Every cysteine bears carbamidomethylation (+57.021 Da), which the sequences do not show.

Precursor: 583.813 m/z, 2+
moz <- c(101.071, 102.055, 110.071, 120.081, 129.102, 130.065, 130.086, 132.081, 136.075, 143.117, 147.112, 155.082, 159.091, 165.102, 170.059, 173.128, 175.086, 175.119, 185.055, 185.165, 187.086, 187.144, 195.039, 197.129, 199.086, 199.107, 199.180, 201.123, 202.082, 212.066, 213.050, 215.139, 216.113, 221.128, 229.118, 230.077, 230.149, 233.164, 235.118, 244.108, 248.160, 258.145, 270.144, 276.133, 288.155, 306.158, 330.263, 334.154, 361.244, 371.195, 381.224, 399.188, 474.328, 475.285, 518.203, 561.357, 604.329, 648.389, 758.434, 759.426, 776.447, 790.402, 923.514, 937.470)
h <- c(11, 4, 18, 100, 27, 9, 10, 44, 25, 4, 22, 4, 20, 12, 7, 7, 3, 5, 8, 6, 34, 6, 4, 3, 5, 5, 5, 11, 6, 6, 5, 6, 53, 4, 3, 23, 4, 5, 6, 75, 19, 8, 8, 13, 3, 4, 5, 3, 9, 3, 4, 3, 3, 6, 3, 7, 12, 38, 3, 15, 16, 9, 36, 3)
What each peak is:
  147.11 y1 +K
  248.16 y2 +T
  361.24 y3 +L
  474.33 y4 +L
  561.36 y5 +S
  648.39 y6 +S
  776.45 y7 +Q
  923.51 y8 +F
  244.11 b2 +GW
  129.10 y1-H2O
  130.09 y1-NH3
  230.15 y2-H2O
  758.43 y7-H2O
  759.43 y7-NH3
  216.11 a2
  173.13 internal-SL-CO
  187.14 internal-LT-CO
  197.13 internal-LT-H2O
  201.12 internal-SL
  215.14 internal-LT
  270.14 internal-SSL-H2O
  276.13 internal-FQ
  288.16 internal-SSL
  306.16 internal-WF-CO
  334.15 internal-WF
  101.07 imm(Q)
  120.08 imm(F)
  159.09 imm(W)
First choice: GWFQSSLLTK [99%]
Molecular formula: C55H83N13O15; Theoretical neutral mass: 1165.6132 Da; Matched intensity: 63%; Bond coverage: 8 of 9; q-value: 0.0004; Source protein: isoleucine--tRNA ligase (DASC09_024040, A0AAV5QK25); Residues: 659-668; Observed mass: 1165.611 Da; Order taken from the database: G1-W2

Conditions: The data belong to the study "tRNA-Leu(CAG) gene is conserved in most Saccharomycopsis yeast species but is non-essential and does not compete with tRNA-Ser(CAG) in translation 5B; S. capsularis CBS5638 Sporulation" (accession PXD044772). The specimen is from Saccharomycopsis capsularis. Experimental condition: strain: CBS5638; material: cells; treatment: sporulation; time: 24 days; medium: YM agar. Digestion was done with trypsin. Instrument = Q Exactive. Fragment m/z values are singly charged equivalents where a charge could be assigned, and as recorded otherwise.